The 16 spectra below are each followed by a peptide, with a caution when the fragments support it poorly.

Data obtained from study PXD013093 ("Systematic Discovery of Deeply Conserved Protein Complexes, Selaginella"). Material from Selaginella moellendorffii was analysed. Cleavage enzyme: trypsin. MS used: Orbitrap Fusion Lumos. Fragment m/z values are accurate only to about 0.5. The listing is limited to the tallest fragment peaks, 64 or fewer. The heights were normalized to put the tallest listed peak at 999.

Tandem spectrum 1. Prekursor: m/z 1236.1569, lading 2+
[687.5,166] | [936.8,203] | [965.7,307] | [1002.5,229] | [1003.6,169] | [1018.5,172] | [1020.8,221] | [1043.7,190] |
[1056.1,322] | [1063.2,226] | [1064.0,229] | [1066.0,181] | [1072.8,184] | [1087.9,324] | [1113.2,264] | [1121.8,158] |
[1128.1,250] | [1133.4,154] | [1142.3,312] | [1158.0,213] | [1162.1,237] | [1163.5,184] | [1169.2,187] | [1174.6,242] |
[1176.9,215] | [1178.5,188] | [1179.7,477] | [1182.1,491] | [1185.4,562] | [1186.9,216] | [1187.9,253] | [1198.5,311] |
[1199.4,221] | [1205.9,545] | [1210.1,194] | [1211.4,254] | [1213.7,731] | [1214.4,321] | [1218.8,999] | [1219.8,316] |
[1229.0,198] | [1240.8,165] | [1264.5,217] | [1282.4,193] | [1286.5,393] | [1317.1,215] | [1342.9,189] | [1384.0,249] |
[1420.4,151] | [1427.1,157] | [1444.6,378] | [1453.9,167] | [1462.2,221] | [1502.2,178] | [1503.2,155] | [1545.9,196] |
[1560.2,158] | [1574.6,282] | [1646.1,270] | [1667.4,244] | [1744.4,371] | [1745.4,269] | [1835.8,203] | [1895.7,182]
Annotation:
y11	1187.9
y20^2	1072.8
Best hit: QAGATDAILENAETSLELGSVLLR - 35% or PMLKNELVRITSSMGSLNEPVR - 20% or anything else - 45%
The fragments do not clearly separate these candidates.

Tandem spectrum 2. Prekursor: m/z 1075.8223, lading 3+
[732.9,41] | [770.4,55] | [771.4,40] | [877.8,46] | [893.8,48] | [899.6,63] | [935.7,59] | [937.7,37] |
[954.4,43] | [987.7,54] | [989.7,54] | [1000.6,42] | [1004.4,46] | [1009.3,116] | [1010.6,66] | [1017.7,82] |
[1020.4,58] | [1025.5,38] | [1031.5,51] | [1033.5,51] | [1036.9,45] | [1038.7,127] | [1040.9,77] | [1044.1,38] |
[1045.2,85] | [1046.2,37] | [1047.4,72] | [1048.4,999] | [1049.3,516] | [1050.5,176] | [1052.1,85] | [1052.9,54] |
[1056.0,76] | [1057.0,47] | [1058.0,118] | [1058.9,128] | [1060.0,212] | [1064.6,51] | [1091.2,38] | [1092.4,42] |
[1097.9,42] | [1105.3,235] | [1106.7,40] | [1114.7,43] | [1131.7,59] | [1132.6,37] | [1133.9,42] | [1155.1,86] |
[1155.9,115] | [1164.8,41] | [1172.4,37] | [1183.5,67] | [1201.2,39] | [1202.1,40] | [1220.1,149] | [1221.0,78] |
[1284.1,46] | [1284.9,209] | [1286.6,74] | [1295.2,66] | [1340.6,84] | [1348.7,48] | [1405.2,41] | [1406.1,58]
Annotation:
y18^2	1048.4
y20^2 +TL	1155.1
y22^2 +EE	1284.1
y24^2 +NQ	1405.2
y26^3 +SE	1009.3
b12-NH3	1340.6
Best hit: EASENQEETLPEDSTSWQQVEHPEAQKV - 90%
Mass error: +2.1 ppm
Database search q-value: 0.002

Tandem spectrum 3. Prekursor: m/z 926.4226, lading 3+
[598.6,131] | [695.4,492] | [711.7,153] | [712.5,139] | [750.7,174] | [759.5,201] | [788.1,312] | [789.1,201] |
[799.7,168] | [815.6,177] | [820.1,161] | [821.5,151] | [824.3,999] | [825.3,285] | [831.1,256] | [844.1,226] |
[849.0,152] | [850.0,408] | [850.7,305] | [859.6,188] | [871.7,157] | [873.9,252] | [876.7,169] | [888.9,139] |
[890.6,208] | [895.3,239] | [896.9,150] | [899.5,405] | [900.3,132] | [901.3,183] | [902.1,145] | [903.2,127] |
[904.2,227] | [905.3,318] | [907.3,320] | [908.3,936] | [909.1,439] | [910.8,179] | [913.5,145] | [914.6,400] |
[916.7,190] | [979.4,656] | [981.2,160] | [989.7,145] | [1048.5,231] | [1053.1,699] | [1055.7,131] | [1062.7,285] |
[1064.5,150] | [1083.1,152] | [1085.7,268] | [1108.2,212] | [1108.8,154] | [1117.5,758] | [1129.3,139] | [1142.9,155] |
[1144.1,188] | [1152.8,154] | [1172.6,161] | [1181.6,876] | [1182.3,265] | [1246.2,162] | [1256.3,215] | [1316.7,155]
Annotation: none
Best hit: unidentified

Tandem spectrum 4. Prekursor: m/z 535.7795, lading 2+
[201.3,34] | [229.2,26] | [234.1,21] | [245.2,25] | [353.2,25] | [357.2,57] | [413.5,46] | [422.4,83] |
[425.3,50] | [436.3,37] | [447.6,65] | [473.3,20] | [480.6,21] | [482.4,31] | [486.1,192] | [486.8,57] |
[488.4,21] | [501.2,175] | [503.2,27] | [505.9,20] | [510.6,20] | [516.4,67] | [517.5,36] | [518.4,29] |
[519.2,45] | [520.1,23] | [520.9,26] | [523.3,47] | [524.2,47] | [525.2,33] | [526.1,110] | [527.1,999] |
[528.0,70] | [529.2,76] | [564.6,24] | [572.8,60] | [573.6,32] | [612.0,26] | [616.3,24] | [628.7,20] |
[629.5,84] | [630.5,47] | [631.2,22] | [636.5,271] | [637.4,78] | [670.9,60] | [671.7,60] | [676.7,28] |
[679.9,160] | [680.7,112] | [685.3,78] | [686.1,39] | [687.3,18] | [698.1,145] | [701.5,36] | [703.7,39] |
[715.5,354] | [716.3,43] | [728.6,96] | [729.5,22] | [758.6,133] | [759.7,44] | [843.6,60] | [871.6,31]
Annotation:
y3 +YDK	425.3
y6 +GYI	758.6
b4-NH3	353.2
b6-NH3	629.5
p-H2O^2	527.1
y6 iso1	759.7
Best hit: QALGYIYDK - 40% or anything else - 60%

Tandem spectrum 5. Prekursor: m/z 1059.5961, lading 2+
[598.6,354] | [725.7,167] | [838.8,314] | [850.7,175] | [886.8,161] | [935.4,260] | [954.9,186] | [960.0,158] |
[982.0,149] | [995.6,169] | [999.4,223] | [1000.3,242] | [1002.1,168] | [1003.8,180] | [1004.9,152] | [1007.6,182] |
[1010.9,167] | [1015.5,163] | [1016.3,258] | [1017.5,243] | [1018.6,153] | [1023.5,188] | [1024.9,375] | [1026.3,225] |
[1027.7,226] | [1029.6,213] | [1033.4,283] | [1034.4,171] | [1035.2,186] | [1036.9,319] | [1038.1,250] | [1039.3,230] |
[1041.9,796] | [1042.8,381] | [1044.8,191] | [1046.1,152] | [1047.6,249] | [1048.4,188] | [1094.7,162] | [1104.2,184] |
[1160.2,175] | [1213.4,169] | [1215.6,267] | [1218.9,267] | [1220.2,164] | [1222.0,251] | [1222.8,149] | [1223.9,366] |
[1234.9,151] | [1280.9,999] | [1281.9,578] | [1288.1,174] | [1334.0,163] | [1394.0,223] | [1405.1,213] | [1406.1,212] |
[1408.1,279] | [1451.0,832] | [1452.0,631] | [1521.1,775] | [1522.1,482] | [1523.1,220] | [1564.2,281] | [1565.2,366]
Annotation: none
Best hit: unknown

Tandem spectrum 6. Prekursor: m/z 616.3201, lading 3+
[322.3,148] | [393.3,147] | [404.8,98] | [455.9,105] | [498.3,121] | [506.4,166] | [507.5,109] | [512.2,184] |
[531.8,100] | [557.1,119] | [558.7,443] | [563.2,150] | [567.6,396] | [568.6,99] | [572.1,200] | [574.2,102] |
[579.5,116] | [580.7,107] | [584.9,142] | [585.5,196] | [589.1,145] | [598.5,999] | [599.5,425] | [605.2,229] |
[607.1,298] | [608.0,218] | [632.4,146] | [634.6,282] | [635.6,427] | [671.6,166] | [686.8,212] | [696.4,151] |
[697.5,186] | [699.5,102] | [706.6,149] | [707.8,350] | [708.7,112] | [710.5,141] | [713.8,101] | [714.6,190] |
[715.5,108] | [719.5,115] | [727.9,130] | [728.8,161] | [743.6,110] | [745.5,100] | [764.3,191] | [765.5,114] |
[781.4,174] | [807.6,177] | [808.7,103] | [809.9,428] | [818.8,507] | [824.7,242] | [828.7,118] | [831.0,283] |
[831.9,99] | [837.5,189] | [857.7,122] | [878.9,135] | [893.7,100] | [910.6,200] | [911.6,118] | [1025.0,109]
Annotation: none
Best hit: no reliable match

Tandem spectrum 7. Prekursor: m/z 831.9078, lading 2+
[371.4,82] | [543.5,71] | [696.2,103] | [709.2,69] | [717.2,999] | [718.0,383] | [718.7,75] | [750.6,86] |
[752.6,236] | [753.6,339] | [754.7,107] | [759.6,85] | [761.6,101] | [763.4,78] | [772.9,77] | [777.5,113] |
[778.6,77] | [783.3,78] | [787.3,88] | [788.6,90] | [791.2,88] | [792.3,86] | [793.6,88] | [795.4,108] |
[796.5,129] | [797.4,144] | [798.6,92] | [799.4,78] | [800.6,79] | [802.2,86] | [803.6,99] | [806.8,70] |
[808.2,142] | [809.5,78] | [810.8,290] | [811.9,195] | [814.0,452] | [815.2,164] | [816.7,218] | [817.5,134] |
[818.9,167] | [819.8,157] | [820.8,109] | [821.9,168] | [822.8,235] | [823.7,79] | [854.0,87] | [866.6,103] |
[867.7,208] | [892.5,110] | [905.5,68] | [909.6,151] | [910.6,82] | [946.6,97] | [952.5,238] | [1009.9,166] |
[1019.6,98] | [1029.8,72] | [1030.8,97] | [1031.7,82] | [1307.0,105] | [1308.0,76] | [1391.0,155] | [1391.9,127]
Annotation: none
Best hit: no reliable match

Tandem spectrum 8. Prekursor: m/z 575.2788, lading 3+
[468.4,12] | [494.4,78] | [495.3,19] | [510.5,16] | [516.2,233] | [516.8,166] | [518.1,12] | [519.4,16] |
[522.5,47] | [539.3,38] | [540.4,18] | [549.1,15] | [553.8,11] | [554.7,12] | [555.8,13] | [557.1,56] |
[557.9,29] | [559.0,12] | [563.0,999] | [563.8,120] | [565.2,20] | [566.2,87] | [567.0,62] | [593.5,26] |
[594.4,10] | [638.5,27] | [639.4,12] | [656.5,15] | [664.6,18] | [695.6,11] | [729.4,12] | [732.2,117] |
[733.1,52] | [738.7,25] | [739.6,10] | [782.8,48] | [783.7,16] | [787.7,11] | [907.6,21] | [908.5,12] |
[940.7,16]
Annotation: none
Best hit: unknown

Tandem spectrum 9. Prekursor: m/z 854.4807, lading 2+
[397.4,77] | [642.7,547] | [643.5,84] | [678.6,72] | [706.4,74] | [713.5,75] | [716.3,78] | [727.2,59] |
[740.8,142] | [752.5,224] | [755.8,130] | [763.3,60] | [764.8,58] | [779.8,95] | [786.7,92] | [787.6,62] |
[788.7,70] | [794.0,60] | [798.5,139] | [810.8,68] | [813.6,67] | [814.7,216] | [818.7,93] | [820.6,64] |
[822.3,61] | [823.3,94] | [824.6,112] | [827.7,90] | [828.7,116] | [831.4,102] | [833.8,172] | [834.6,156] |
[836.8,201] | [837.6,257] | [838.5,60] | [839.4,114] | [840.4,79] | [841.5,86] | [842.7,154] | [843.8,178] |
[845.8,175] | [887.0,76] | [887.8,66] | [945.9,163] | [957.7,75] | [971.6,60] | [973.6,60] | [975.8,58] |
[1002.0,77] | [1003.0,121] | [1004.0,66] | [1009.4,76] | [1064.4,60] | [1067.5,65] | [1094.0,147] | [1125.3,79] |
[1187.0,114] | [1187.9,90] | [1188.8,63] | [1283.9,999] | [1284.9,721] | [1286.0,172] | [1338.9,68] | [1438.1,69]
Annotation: none
Best hit: unknown

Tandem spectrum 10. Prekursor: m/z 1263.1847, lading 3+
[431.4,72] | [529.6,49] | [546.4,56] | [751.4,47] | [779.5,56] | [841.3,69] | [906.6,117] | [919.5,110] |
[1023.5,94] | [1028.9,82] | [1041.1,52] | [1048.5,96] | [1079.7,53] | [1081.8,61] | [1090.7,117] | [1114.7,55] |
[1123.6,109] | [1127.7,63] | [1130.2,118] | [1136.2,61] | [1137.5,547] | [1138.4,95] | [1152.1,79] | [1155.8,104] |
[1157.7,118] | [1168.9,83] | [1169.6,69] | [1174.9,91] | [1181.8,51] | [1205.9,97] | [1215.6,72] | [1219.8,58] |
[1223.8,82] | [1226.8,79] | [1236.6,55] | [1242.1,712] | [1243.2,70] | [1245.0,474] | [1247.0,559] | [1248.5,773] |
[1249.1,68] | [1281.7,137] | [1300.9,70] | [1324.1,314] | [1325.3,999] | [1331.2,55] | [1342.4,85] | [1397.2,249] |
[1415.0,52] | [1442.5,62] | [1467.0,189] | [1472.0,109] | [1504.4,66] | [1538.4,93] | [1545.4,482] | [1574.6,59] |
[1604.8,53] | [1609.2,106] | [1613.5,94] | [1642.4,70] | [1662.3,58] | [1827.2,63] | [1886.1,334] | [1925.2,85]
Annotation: none
Best hit: unassigned

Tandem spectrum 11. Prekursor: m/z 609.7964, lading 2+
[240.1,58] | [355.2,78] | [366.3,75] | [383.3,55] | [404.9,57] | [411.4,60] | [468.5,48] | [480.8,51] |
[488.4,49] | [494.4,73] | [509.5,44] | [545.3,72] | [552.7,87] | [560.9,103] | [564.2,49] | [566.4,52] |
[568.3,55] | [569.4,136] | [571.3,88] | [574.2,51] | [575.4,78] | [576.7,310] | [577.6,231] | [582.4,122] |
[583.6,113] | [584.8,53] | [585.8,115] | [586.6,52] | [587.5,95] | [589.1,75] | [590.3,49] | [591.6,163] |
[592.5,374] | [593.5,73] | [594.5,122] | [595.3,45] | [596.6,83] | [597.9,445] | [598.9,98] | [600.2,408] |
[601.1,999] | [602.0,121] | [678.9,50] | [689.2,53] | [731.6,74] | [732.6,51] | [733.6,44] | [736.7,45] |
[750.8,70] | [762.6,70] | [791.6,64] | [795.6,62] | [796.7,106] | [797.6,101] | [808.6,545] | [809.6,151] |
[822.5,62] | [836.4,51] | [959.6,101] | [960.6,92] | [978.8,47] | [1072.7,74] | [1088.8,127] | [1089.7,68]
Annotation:
y4	468.5
y5 +N	582.4
y7 +PE	808.6
y7^2	404.9
b2 +(-17.03)-QQ	240.1
b4 +GN	411.4
b8	822.5
b9 +H	959.6
b10 +L	1072.7
y7-NH3	791.6
a4	383.3
p-H2O^2	601.1
y7 iso1	809.6
Best hit: (-17.03)-QQGNPENAHLK - 55% or anything else - 45%

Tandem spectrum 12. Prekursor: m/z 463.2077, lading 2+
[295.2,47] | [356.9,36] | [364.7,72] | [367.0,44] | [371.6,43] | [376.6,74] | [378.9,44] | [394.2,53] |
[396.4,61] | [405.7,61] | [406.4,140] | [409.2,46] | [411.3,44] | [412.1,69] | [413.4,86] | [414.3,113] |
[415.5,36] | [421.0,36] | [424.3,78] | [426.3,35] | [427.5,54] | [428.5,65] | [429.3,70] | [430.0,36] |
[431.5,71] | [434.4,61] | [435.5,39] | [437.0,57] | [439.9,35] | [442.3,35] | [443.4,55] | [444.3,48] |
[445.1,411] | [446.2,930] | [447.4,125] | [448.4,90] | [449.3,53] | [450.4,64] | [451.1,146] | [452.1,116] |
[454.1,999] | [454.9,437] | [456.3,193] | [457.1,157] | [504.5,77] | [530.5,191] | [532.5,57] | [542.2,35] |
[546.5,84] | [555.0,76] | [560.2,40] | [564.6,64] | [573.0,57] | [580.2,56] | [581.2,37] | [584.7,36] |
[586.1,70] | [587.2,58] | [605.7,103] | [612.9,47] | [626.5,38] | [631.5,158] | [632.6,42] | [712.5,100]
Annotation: none
Best hit: not identified

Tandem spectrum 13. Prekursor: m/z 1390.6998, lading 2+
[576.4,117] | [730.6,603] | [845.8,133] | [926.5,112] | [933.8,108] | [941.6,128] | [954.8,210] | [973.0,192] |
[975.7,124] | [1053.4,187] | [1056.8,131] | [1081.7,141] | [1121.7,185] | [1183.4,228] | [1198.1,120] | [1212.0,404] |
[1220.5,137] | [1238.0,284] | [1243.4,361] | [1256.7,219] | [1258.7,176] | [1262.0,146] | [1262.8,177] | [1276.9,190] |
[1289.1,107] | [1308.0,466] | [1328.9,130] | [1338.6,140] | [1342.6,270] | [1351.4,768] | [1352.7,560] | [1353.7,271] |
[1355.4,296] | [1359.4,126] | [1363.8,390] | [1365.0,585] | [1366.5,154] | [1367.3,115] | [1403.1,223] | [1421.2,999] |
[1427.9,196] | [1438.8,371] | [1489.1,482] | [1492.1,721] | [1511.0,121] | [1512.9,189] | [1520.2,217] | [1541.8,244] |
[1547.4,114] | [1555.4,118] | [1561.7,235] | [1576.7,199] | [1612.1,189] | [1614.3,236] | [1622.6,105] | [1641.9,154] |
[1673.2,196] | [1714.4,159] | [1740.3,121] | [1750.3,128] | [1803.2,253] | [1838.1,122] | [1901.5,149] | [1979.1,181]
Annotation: none
Best hit: unassigned

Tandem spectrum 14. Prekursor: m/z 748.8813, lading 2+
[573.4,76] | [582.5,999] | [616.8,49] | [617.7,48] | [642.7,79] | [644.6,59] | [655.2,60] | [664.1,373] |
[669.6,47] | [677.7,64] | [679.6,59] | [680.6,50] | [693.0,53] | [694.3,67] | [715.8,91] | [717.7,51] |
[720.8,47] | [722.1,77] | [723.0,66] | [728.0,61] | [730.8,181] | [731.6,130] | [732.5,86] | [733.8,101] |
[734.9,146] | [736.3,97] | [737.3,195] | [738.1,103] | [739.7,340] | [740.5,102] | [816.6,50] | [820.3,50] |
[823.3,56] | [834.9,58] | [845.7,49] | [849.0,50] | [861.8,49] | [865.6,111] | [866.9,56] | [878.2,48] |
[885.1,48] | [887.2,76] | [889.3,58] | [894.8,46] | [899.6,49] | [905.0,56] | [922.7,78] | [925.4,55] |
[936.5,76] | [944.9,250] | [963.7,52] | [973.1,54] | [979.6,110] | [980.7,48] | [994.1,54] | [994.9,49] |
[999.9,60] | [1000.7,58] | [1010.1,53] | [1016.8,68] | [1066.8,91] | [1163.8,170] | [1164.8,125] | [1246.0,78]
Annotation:
y8	865.6
y9 +G	922.7
y10 +G	979.6
y11 +S	1066.8
y12 +P	1163.8
y12^2	582.5
y13^2 +Y	664.1
p-H2O^2	739.7
y10 iso1	980.7
y12 iso1	1164.8
Best hit: LGYPSGGPGNVFGFK - 75% or anything else - 25%

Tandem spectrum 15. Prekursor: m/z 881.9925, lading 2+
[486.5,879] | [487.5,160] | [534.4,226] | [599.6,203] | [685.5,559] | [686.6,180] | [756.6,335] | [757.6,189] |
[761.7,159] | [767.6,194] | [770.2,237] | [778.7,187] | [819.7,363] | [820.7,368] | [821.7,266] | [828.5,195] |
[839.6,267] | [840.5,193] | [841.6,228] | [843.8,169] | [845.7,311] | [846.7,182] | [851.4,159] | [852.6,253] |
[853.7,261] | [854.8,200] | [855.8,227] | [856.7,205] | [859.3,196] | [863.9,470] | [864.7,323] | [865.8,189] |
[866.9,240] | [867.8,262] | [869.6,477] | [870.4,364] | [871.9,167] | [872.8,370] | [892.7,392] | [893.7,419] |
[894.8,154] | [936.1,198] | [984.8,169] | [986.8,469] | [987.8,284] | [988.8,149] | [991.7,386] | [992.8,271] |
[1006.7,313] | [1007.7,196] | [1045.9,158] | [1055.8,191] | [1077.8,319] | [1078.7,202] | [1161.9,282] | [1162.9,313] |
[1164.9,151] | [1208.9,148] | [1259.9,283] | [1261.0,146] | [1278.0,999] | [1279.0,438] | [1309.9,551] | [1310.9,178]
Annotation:
y4	486.5
y5 +I	599.6
y7 +EL	841.6
y9 +M(+15.99)G	1045.9
y10 +Y	1208.9
y11 +T	1309.9
y13^2 +LV	761.7
b10	1164.9
b11 +I	1278.0
b11-H2O	1259.9
y4 iso1	487.5
b11-H2O iso1	1261.0
b11 iso1	1279.0
y11 iso1	1310.9
Best hit: LQLVTYM(+15.99)GELIPTIR - 65% or anything else - 35%

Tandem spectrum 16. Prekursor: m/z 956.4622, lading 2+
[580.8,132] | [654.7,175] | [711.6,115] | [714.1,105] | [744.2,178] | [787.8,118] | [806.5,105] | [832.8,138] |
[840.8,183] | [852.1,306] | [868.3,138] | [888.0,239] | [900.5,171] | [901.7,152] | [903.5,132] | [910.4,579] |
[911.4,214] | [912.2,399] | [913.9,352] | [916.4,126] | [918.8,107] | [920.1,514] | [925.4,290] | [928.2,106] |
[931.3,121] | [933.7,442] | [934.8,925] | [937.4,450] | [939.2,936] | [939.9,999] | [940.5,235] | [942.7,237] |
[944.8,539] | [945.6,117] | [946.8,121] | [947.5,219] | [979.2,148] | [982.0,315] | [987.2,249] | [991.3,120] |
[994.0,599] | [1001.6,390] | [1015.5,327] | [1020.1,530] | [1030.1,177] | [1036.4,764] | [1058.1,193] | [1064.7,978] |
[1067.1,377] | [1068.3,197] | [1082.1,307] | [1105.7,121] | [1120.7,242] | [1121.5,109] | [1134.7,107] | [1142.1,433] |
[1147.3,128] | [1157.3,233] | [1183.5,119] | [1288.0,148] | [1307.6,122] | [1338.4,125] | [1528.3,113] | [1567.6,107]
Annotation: none
Best hit: unassigned